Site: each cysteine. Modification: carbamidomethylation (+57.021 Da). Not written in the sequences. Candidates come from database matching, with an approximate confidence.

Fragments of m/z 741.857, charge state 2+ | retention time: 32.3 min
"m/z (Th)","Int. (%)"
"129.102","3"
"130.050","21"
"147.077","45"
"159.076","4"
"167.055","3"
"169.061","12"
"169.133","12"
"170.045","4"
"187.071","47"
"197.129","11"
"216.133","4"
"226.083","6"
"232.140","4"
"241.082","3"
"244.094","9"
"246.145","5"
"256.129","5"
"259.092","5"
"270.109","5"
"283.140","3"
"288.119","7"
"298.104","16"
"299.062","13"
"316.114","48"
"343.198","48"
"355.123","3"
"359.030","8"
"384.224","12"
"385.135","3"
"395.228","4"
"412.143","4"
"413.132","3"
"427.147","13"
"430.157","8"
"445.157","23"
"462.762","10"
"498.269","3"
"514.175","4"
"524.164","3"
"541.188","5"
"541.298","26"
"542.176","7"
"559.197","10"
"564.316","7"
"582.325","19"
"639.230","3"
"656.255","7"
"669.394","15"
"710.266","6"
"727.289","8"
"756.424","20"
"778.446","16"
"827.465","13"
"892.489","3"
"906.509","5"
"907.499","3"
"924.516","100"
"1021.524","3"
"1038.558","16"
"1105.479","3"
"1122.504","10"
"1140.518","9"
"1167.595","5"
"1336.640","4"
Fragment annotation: 147.077 y1, 246.145 y2, 343.198 y3, 541.298 y5, 669.394 y6, 756.424 y7, 827.465 y8, 924.516 y9, 462.762 y9^2, 1038.558 y10, 1167.595 y11, 130.050 b1, 187.071 b2, 316.114 b3, 445.157 b4, 559.197 b5, 656.255 b6, 727.289 b7, 1140.518 b11, 1336.640 b13, 906.509 y9-18, 1021.524 y10-17, 169.061 b2-18, 298.104 b3-18, 427.147 b4-18, 541.188 b5-18, 542.176 b5-17, 639.230 b6-17, 710.266 b7-17, 1122.504 b11-18, 159.076 a2, 288.119 a3, 169.133 int(PV-28), 197.129 int(PV), 216.133 int(SK), 226.083 int(EN-18), 241.082 int(EE-18), 244.094 int(EN), 256.129 int(PAS), 259.092 int(EE), 283.140 int(NPA), 384.224 int(PASK), 395.228 int(PTPV), 430.157 int(GEEN), 582.325 int(PASKPT)
Ranked matches:
* [+42.0106]-SGEENPASKPTPVQ [very high]
PTMs: acetylation on the N-terminus
Elemental formula: C62H99N17O25
Calculated monoisotopic mass: 1481.6998 Da
Explained intensity: 87%
Cleavages seen: 12 of 13
Protein match: Platelet-activating factor acetylhydrolase IB subunit alpha1 (PAFAH1B3, Q15102)
Taxon: Homo sapiens
Stretches of unproven order: P10-T11

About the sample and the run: organism=Homo sapiens. Fragmented by HCD.